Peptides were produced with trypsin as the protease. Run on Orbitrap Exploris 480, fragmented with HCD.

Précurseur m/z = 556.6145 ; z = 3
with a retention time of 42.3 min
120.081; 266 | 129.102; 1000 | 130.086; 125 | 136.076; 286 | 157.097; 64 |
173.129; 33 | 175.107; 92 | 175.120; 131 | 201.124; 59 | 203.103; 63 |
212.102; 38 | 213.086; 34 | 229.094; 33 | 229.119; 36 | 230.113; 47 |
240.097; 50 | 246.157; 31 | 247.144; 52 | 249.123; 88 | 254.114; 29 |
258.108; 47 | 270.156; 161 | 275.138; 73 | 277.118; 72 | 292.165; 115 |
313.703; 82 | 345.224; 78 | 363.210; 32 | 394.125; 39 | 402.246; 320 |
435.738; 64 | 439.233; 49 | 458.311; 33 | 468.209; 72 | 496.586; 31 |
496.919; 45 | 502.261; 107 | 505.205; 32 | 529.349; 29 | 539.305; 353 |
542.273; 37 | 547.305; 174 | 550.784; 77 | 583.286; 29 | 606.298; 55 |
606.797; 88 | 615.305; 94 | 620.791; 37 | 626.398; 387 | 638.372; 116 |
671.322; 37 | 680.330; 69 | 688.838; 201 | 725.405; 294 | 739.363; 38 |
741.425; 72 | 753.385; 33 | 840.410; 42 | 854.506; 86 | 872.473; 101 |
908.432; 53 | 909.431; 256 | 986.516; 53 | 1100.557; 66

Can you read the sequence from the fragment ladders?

The precursor has m/z 556.6145 and charge 3+, which gives a neutral mass of 1666.822 Da.

The y series is read from the C-terminus and starts from water plus a proton (19.018):
y1 175.120: +156.102 = R
y3 345.224: +170.104 = perhaps A + V, or G + L/I (order unknown)
y4 402.246: +57.022 = G
y5 539.305: +137.059 = H
y6 638.372: +99.067 = V
y7 725.405: +87.033 = S
y8 872.473: +147.068 = F
y9 986.516: +114.043 = N
y10 1100.557: +114.041 = N
What is left from the last y ion to MH+: 567.27 = residues not identified by this step

Reading the b ions from the N-terminus, with a proton (1.007) as the start:
b2 292.165: +291.158 = perhaps K + Y (order unknown)
b3 439.233: +147.068 = F

b 439.233 plus y 1100.557 differs from the neutral mass plus two protons by 129.05 = E

Sequence with mass gaps: <291.158>FENNFSVHG<170.104>R.

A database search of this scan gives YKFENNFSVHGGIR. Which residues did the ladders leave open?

- YK: calculated 291.158, observed 291.158
- GI: calculated 170.106, observed 170.104
The peptide's calculated mass is 1666.822 Da.

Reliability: 99%
What each peak is: 120.081 -> F immonium | 136.076 -> Y immonium | 175.120 -> y1+ | 229.094 -> internal-NN | 249.123 -> internal-FE-CO | 270.156 -> y5++ | 275.138 -> b2-NH3+ | 277.118 -> internal-FE | 292.165 -> b2+ | 345.224 -> y3+ | 363.210 -> y7++ | 402.246 -> y4+ | 439.233 -> b3+ | 502.261 -> y13+++ | 505.205 -> internal-FENN | 539.305 -> y5+ | 542.273 -> y10-NH3++ | 550.784 -> y10++ | 606.298 -> y11-H2O++ | 606.797 -> y11-NH3++ | 615.305 -> y11++ | 638.372 -> y6+ | 680.330 -> y12-NH3++ | 688.838 -> y12++ | 725.405 -> y7+ | 872.473 -> y8+ | 986.516 -> y9+ | 1100.557 -> y10+
Likely interfering peptide: QELDPALVAR (2+, m/z 556.31): 246.157 -> y2+ | 258.108 -> b2+ | 458.311 -> y4+ | 529.349 -> y5+ | 626.398 -> y6+ | 741.425 -> y7+ | 854.506 -> y8+